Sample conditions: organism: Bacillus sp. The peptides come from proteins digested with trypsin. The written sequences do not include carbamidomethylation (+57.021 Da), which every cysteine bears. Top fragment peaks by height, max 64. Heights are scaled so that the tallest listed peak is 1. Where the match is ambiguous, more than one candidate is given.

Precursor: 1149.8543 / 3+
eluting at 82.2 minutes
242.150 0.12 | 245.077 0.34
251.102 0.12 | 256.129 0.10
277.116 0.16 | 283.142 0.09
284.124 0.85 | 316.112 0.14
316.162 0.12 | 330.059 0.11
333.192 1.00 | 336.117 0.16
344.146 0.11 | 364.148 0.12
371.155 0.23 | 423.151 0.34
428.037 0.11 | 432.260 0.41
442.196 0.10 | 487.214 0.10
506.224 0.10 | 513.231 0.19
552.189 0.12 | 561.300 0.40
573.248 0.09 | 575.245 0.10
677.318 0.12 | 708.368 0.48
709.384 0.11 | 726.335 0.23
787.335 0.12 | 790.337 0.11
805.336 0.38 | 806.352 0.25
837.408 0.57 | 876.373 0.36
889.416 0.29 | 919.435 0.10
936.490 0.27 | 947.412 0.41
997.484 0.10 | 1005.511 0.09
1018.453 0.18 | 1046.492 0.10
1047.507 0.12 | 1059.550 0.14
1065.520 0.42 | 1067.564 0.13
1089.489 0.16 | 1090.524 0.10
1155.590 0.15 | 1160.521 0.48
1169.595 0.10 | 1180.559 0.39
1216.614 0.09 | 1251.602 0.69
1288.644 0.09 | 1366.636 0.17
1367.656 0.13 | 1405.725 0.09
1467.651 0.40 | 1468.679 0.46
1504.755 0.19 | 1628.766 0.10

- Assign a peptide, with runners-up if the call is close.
  VNPGESAAYEAAVSYGDEAVTDADEVEFEVWK
How sure: 99%

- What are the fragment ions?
  internal AAV at 242.150, internal DE at 245.077, internal SY at 251.102, internal EF at 277.116, internal PGE at 284.124, internal DEA at 316.112, y2-NH3 at 316.162, y2 at 333.192, internal YGD at 336.117, internal DEV at 344.146, internal AYE at 364.148, internal PGES at 371.155, internal SYGD at 423.151, y3 at 432.260, internal PGESA at 442.196, internal PGESAA at 513.231, y4 at 561.300, y5 at 708.368, b8 at 726.335, y6 at 837.408, b9 at 889.416, y7 at 936.490, b10 at 1018.453, y8-H2O at 1047.507, y8 at 1065.520, b11 at 1089.489, b12 at 1160.521, y9 at 1180.559, y10 at 1251.602, y11 at 1366.636, y12 at 1467.651

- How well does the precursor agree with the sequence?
  Error in ppm: +2.8 (calculated m/z 1149.8511).

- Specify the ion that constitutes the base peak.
  m/z 333.192 is due to y2, that is, the last 2 residues (WK), charge 1+.

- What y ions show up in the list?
  y2, y3, y4, y5, y6, y7, y8, y9, y10, y11 and y12.